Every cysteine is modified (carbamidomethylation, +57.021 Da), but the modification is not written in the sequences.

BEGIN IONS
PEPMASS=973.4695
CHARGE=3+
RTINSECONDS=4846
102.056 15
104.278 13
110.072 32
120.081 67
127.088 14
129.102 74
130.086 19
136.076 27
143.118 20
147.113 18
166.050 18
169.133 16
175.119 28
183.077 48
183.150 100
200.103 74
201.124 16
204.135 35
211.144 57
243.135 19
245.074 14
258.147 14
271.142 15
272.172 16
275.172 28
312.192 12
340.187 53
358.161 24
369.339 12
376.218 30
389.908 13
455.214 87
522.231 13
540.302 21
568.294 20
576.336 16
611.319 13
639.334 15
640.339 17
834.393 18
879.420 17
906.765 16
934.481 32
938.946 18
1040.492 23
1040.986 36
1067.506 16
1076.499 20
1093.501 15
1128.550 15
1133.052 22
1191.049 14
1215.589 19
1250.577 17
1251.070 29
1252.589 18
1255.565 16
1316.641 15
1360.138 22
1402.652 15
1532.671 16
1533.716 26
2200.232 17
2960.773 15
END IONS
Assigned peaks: none
Top candidate: none found
Neutral mass: 2917.387 Da

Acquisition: Species listed for the study: Escherichia coli and Homo sapiens. Sample conditions: strain: HEK-293; material: cells; method: Q Exactive, data-dependent HCD, unlabeled. The proteins were cleaved with trypsin. The technique used to fragment the peptides was HCD.